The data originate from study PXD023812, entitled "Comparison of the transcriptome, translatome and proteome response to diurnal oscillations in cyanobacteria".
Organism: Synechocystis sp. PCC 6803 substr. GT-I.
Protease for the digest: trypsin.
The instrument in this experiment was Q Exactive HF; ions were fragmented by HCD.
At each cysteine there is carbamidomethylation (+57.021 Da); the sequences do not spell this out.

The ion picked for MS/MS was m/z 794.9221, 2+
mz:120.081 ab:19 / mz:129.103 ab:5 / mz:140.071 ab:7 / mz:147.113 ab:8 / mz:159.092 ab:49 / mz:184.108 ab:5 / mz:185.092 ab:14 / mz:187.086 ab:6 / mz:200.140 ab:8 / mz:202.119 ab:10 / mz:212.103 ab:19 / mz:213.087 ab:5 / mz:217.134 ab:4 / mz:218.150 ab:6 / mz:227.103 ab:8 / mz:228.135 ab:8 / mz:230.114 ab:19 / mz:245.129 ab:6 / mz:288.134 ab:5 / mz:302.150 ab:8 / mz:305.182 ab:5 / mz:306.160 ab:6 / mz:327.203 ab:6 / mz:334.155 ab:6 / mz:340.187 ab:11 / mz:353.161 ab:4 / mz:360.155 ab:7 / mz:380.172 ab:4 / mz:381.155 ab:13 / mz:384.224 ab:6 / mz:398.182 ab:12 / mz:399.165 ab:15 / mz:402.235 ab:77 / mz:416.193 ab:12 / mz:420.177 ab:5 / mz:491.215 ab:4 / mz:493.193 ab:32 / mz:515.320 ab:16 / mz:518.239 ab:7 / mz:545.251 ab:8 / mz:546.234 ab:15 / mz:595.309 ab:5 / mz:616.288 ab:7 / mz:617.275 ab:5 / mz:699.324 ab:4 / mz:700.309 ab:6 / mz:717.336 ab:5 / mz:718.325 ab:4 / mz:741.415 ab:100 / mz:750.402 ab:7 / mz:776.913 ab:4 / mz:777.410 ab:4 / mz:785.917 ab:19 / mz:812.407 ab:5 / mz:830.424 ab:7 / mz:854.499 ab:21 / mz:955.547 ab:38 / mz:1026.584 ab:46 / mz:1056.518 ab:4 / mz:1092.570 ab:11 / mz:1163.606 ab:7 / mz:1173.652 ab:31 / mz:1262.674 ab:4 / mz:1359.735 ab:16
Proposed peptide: QTWFATLPELPSAK (secure)
Theoretical neutral mass: 1587.8297 Da; Precursor error: -0.0 ppm; Bond coverage: 11 of 13; Taxon: Synechocystis sp.; Measured neutral mass: 1587.830 Da
Identified fragments: {"y1": 147.113, "y2": 218.150, "y3": 305.182, "y4": 402.235, "y5": 515.320, "y7": 741.415, "y8": 854.499, "y9": 955.547, "y10": 1026.584, "y11": 1173.652, "y12": 1359.735, "b2": 230.114, "b3": 416.193, "y1-H2O": 129.103, "y2-H2O": 200.140, "y4-H2O": 384.224, "b2-H2O": 212.103, "b2-NH3": 213.087, "b3-H2O": 398.182, "b3-NH3": 399.165, "b4-H2O": 545.251, "b4-NH3": 546.234, "b5-H2O": 616.288, "b5-NH3": 617.275, "b6-H2O": 717.336, "b6-NH3": 718.325, "b7-H2O": 830.424, "b9-H2O": 1056.518, "a2": 202.119, "prec-H2O^2": 785.917, "internal-PS": 185.092, "internal-PE": 227.103, "internal-TW": 288.134, "internal-WF-CO": 306.160, "internal-WF": 334.155, "internal-LPE": 340.187, "internal-PELPSA": 595.309, "imm F": 120.081, "imm W": 159.092}